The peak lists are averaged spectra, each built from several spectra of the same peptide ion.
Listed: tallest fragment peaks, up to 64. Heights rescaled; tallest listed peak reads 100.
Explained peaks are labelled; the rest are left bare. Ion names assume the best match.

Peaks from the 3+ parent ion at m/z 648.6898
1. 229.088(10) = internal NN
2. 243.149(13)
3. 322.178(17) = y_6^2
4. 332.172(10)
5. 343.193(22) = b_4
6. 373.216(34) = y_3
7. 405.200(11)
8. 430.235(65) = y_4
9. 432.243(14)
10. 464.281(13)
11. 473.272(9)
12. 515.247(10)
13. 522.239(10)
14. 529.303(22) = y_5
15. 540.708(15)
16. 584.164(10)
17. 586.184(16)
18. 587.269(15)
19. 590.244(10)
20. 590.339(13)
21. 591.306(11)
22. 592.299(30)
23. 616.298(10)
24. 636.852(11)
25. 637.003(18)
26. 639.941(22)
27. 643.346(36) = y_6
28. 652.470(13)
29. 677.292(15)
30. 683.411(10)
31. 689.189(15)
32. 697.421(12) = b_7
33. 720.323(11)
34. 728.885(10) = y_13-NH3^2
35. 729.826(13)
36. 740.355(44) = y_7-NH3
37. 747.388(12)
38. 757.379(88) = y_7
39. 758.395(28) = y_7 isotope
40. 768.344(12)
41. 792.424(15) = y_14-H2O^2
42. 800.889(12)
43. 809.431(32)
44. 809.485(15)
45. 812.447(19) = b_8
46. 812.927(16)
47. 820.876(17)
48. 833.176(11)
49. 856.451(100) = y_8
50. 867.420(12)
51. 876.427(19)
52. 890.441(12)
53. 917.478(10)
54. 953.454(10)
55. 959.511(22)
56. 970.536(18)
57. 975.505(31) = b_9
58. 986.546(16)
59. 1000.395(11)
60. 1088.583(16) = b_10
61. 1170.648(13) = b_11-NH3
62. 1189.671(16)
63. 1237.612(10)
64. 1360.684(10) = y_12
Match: GSVVQLLDYIVNNVGPTR, probability 99%
Explained intensity: 48%
Bond coverage: 11 of 17
Residues whose order the peaks leave open: G1-V4, Q5-L6, P16-R18

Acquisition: The sample material stems from Zea mays. These are CID spectra.